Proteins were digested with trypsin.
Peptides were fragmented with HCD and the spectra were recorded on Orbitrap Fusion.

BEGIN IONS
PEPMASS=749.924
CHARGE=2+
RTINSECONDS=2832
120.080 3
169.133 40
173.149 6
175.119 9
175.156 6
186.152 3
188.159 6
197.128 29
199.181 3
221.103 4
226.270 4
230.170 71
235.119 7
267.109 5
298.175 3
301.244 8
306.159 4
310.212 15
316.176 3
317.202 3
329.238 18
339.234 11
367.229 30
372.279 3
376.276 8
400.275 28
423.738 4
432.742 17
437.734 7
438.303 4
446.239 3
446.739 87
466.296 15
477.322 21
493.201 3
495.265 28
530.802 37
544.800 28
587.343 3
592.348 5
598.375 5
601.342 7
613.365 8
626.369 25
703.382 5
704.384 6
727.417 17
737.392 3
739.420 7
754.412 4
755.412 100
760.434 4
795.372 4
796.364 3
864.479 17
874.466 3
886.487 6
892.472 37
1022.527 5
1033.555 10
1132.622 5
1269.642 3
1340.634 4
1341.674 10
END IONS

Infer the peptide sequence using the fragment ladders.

For the precursor at m/z 749.924 in charge state 2+, the neutral mass is 1497.833 Da.

Start at 19.018 (water plus a proton) and follow the y series from the C-terminus:
y1 376.276: +357.258 = K(+229.16)
y2 477.322: +101.046 = T
y3 592.348: +115.026 = D
y4 739.420: +147.072 = F
y5 886.487: +147.067 = F
y6 1033.555: +147.068 = F
y7 1132.622: +99.067 = V
Spacing between the final y ion and MH+: 366.22 = H with the terminal +229.16

Reading from the N-terminal end, the b series starts at a proton (1.007):
b1 367.229: +366.222 = H with the terminal +229.16
b2 466.296: +99.067 = V
b3 613.365: +147.069 = F
b4 760.434: +147.069 = F
b6 1022.527: +262.093 = a gap that may be D + F, or M + M (this step gives no order)
The last b ion falls 458.30 short of MH+ minus water, which corresponds to a gap that may be K(+229.16) + T (this step gives no order)

The assignment is (+229.16)-HVFFFDTK(+229.16), and calculation gives its mass as 1497.839 Da.

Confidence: almost certain, 99%
Marked peaks: imm F (120.080); cleaved tag (230.170); a1 (339.234); b1 (367.229); y1 (376.276); a2 (438.303); b2 (466.296); y2 (477.322); y3 (592.348); b3 (613.365); y4 (739.420); b4 (760.434); y5 (886.487); b6 (1022.527); y6 (1033.555); y7 (1132.622)